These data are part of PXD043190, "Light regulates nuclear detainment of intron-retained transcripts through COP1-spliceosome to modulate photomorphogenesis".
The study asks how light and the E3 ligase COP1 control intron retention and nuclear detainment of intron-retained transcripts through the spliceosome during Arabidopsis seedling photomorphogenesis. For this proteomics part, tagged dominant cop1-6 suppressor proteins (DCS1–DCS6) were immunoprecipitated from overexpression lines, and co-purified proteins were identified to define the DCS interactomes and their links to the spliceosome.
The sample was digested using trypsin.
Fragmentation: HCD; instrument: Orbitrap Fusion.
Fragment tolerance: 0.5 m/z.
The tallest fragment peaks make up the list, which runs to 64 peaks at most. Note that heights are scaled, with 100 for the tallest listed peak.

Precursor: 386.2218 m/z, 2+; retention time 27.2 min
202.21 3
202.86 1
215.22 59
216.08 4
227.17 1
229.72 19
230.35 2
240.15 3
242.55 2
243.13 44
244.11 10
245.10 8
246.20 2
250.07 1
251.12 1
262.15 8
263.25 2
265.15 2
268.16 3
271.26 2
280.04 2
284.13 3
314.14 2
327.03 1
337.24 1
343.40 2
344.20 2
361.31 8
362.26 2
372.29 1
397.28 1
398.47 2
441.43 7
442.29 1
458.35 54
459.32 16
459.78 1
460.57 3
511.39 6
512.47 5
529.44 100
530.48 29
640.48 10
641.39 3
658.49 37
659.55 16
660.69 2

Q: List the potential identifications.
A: {"LEAPVSR": "98%"}

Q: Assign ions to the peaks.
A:
a(2) 215.22
y(4)^2 229.72
b(2) 243.13
y(2) 262.15
y(3)-NH3 344.20
y(3) 361.31
y(3) 13C 362.26
y(4)-NH3 441.43
y(4)-NH3 13C 442.29
y(4) 458.35
y(4) 13C 459.32
y(5)-H2O 511.39
y(5) 529.44
y(5) 13C 530.48
y(6)-H2O 640.48
y(6) 658.49
y(6) 13C 659.55